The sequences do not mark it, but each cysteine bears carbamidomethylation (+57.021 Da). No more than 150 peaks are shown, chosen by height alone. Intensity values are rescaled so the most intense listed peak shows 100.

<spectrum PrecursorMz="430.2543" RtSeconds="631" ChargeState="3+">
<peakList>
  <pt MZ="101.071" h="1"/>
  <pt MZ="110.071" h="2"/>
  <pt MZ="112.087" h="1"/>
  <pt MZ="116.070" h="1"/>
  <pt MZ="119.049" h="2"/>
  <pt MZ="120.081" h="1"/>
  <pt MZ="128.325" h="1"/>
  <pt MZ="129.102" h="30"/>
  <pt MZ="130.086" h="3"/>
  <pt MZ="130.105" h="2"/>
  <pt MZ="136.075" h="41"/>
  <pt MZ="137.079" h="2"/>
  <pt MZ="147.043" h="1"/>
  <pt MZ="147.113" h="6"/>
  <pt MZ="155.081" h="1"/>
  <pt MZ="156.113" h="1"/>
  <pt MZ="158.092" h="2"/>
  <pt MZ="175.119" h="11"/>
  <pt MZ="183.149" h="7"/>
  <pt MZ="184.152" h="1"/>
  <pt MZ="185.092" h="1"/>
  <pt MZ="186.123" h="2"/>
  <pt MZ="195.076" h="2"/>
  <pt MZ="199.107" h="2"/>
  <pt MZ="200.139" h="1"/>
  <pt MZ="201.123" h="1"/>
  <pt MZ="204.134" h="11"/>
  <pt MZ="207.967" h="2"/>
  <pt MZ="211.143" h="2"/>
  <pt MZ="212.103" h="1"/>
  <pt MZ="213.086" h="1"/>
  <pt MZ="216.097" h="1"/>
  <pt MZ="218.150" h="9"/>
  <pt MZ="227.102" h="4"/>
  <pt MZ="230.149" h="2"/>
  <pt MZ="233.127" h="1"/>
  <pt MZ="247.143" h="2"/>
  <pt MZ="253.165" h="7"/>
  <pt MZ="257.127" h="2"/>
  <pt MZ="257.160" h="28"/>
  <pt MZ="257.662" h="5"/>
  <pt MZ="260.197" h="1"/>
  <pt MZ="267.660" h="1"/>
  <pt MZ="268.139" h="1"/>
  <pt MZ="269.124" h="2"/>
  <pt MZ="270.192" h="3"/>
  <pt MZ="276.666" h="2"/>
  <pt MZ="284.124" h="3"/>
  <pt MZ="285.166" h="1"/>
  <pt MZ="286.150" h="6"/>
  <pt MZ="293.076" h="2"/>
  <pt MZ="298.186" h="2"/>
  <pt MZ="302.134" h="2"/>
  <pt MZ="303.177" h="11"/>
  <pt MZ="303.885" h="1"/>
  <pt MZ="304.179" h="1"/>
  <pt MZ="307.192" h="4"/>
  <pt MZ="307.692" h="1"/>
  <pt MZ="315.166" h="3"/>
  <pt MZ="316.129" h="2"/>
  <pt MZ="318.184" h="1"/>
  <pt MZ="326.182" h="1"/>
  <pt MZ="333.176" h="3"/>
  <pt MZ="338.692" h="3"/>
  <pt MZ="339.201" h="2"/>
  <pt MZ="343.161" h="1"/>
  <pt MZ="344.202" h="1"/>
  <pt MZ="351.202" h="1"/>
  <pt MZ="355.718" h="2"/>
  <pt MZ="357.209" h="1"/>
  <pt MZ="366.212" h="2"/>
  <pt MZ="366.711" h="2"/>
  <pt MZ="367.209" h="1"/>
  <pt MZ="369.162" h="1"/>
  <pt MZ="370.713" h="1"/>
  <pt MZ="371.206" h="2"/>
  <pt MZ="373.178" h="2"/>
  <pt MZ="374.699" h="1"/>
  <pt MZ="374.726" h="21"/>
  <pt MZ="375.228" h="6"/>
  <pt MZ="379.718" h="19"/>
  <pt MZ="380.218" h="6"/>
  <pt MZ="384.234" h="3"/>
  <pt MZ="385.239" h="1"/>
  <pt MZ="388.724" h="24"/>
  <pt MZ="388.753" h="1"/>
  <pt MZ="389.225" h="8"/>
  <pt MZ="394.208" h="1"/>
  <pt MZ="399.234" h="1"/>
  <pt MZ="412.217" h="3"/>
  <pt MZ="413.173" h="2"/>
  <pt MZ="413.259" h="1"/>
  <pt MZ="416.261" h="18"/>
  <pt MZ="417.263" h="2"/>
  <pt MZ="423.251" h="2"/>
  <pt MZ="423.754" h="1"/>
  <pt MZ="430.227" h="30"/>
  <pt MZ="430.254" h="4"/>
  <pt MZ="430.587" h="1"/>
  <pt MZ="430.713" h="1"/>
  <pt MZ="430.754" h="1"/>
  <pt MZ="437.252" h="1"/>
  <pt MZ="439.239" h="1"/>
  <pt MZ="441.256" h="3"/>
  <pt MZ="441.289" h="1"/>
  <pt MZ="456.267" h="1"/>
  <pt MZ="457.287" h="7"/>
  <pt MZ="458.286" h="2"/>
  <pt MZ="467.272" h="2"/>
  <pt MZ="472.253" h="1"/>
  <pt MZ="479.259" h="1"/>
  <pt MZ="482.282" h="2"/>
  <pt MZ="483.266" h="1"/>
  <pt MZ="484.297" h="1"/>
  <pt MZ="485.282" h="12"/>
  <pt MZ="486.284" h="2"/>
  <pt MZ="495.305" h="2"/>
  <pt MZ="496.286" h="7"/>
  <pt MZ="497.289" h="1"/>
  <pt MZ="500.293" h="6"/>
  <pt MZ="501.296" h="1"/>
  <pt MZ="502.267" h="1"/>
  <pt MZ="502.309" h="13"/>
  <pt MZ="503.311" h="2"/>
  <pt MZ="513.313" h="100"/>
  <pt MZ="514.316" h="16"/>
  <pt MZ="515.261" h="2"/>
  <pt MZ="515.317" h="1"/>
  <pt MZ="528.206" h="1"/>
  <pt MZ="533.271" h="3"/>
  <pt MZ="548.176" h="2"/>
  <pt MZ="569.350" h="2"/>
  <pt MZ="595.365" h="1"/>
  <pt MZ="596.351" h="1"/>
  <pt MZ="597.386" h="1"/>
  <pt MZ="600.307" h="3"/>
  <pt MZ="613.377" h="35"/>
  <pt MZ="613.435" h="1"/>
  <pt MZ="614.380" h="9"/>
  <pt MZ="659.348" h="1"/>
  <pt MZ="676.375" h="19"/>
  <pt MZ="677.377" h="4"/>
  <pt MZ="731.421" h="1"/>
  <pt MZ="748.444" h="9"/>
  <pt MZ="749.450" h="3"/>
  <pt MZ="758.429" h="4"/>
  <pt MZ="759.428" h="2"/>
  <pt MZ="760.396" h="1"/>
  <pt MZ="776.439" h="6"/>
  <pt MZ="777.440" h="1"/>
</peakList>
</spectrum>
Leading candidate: IRNTKYPIQR
Conf.: firm, 99%
Elemental formula: C57H97N19O15; Precursor mass error: -0.1 ppm; Cleavages seen: 8 of 9; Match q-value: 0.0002; Protein match: Cytoplasmic dynein 1 heavy chain 1 (DYNC1H1, Q14204); Protein's organism: Homo sapiens
Labelled peaks: 101.071 is imm Q, 112.087 is imm R-NH3, 136.075 is imm Y, 137.079 is imm Y isotope, 158.092 is y1-NH3, 175.119 is y1, 183.149 is internal-PI-CO, 184.152 is internal-PI-CO isotope, 211.143 is internal-PI, 216.097 is internal-NT, 230.149 is internal-TK, 253.165 is b2-NH3, 257.160 is y4++, 257.662 is y4++ isotope, 270.192 is b2, 285.166 is y2-H2O, 286.150 is y2-NH3, 298.186 is b5-H2O++, 303.177 is y2, 304.179 is y2 isotope, 307.192 is b5++, 307.692 is b5++ isotope, 338.692 is y5++, 339.201 is internal-PIQ, 379.718 is b6-H2O++, 380.218 is b6-H2O++ isotope, 384.234 is b3, 385.239 is b3 isotope, 388.724 is b6++, 389.225 is b6++ isotope, 399.234 is y3-NH3, 416.261 is y3, 417.263 is y3 isotope, 430.254 is prec+++, 430.587 is prec+++ isotope, 437.252 is b7++, 457.287 is a4, 458.286 is a4 isotope, 467.272 is b4-H2O, 485.282 is b4, 486.284 is b4 isotope, 495.305 is y4-H2O, 496.286 is y4-NH3, 497.289 is y4-NH3 isotope, 500.293 is internal-RNTK, 501.296 is internal-RNTK isotope, 502.267 is internal-YPIQ, 513.313 is y4, 514.316 is y4 isotope, 515.317 is y4 2nd isotope, 595.365 is b5-H2O, 596.351 is b5-NH3, 613.377 is b5, 614.380 is b5 isotope, 659.348 is y5-NH3, 676.375 is y5, 677.377 is y5 isotope, 748.444 is a6, 749.450 is a6 isotope, 758.429 is b6-H2O, 759.428 is b6-H2O isotope, 776.439 is b6, 777.440 is b6 isotope

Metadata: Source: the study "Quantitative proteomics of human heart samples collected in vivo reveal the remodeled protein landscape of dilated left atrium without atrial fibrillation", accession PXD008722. Taxon: Homo sapiens. Digestion enzyme: trypsin. Run on Q Exactive, fragmented with HCD.